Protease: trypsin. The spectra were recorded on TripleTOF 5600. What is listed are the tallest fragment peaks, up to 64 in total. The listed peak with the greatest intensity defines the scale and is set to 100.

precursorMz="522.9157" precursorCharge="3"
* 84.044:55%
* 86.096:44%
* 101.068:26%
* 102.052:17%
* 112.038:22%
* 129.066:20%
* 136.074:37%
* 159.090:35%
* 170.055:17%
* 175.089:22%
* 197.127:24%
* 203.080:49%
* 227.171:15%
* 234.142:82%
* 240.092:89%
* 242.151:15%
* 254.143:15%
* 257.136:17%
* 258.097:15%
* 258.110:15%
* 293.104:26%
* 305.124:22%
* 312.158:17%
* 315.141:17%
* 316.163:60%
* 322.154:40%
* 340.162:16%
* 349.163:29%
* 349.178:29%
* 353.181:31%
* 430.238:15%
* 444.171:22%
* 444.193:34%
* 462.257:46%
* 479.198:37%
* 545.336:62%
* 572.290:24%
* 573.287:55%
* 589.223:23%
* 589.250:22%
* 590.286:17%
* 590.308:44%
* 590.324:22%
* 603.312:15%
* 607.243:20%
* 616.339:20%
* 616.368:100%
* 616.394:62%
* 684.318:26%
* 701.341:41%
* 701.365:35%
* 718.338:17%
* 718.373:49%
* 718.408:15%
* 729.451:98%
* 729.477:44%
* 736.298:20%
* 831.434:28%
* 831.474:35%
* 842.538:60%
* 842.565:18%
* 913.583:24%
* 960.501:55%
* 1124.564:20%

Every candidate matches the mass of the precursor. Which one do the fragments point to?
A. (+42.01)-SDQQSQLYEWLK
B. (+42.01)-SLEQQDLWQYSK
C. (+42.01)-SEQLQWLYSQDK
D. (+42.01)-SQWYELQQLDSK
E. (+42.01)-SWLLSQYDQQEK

Answer: D
Matched fragment ions of the b and y series: 0 for A, 1 for B, 0 for C, 11 for D and 0 for E.

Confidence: 0.99
Fragment ions:
- 84.04: Imm-E-H2O
- 86.10: Imm-L/I
- 136.07: Imm-Y
- 159.09: Imm-W
- 175.09: y3++
- 234.14: y2
- 258.11: b2
- 349.18: y3
- 444.19: b3
- 462.26: y4
- 573.29: y5-NH3
- 589.25: b4-H2O
- 590.31: y5
- 607.24: b4
- 701.34: y6-NH3
- 718.37: y6
- 736.30: b5
- 960.50: y8